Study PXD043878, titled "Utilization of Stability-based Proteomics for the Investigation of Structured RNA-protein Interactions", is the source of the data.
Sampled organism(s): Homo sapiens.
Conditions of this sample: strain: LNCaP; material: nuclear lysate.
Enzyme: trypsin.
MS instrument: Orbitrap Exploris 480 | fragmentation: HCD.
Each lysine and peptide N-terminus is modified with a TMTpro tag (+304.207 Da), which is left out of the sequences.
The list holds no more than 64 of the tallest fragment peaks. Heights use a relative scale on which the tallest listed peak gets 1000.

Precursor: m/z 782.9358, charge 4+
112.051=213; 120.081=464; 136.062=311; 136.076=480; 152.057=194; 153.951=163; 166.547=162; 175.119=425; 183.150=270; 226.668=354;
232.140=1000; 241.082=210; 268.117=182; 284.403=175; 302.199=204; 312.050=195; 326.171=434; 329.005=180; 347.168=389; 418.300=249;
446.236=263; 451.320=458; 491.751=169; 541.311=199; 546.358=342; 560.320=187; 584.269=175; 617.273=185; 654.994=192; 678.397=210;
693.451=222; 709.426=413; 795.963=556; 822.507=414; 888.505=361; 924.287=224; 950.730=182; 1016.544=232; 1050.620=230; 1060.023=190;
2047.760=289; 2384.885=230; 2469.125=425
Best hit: LQYLIDLGRVDPSQPIDLTQLVN[+0.9840]GR
Certainty: strong, 90%
Mods: deamidation on N23; Chemical formula: C133[13C]7H231N35[15N]2O43; Calculated monoisotopic mass: 3127.7202 Da; Intensity explained: 43%; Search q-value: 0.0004; From protein: Large ribosomal subunit protein uL15m (MRPL15, Q9P015); Position in protein: 101-125; Protein's organism: Homo sapiens; Observed mass: 3127.714 Da
Matched peaks:
175.119: y1
232.140: y2
347.168: y3
446.236: y4
1016.544: y9
418.300: b1
546.358: b2
709.426: b3
822.507: b4
1050.620: b6
795.963: b11^2
326.171: int. PID
136.076: imm Y